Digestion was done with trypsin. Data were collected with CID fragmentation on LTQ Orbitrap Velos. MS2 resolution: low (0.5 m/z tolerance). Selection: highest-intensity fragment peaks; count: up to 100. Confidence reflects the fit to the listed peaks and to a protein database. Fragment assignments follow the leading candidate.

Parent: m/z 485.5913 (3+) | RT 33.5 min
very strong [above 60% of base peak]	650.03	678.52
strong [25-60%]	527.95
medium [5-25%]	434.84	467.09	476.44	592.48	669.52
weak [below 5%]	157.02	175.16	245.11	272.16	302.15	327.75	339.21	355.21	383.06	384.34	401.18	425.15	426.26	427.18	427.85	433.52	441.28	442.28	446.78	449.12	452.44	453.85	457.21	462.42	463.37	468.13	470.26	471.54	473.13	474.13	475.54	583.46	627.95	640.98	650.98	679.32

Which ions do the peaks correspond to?
y5++ at 327.75, y7++ at 434.84, y10++ at 592.48, y11++ at 650.03, y12++ at 678.52, b3 at 272.16, y12-H2O++ at 669.52, b5-H2O at 470.26, y9++ or b10++ at 527.95

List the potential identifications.
VGDESVTLPRPER (confidence 99%)